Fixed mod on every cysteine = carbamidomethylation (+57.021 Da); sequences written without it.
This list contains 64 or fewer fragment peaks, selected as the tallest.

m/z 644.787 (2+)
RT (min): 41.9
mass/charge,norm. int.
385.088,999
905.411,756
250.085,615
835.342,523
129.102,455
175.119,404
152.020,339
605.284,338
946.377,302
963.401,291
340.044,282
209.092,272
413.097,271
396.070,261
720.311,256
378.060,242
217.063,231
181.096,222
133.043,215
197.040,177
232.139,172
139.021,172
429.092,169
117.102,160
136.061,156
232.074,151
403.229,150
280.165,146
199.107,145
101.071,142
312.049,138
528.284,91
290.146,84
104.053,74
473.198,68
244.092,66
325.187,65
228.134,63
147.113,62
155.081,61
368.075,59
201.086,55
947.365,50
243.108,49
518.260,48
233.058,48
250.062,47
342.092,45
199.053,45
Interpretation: EPVQDDSDLDR [99%]
Formula: C51H81N15O24
Matched intensity: 30%
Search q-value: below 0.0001
Protein match: Cytoplasmic dynein 1 intermediate chain 1 (DYNC1I1, F6WW23)
Protein positions: 44-54
Precursor neutral mass: 1287.559 Da
Residues the ladder does not order: E1-V3
Identified fragments: [(835.342, "y7"), (175.119, "y1"), (605.284, "y5"), (946.377, "y8-NH3"), (963.401, "y8"), (209.092, "b2-H2O"), (720.311, "y6"), (403.229, "y3"), (199.107, "a2"), (101.071, "imm Q"), (290.146, "y2"), (473.198, "y8-H2O^2"), (325.187, "internal PVQ"), (518.260, "y4")]

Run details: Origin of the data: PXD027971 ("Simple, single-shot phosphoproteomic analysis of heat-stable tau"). Organisms in this study: Macaca mulatta and Rattus norvegicus. Sample conditions: material: dorsolateral prefrontal cortex; time: 25.3 years of age; age group: aged; extract: heat-stable fraction, total lysate (unenriched). Digested with trypsin. Mass spectrometer used: Q Exactive.